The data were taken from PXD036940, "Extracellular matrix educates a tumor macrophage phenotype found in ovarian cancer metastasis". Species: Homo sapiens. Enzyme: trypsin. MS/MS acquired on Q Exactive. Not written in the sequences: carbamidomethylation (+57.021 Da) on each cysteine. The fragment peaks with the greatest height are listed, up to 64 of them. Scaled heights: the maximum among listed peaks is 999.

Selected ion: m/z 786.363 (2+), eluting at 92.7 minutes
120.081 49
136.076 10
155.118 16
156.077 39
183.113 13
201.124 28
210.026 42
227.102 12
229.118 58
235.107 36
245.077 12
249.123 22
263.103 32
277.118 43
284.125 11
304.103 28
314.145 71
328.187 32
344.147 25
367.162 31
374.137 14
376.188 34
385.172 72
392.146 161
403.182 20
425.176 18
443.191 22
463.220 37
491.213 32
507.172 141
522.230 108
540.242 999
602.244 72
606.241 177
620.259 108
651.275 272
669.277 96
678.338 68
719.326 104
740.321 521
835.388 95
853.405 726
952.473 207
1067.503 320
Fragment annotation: y1 = 156.077, y3 = 314.145, y4 = 443.191, y5 = 540.242, y6 = 669.277, y7 = 740.321, y8 = 853.405, y9 = 952.473, y10 = 1067.503, b2 = 229.118, b3 = 376.188, b5 = 620.259, b6 = 719.326, y4-H2O = 425.176, y5-H2O = 522.230, y6-H2O = 651.275, y8-H2O = 835.388, b5-H2O = 602.244, a2 = 201.124, EP internal = 227.102, DF-CO internal = 235.107, ED internal = 245.077, FE-CO internal = 249.123, DF internal = 263.103, FE internal = 277.118, PEG internal = 284.125, DVI internal = 328.187, EDV internal = 344.147, DFE-H2O internal = 374.137, PEGT internal = 385.172, DFE internal = 392.146, FEDV internal = 491.213, DFED internal = 507.172, Imm-F = 120.081
Match: IDFEDVIAEPEGTH (0.99)
Modifications: none
Explained intensity: 91%
Backbone bonds with an ion: 11 of 13
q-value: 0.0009
Measured neutral mass: 1570.711 Da
Cleavage: one end was not made by the enzyme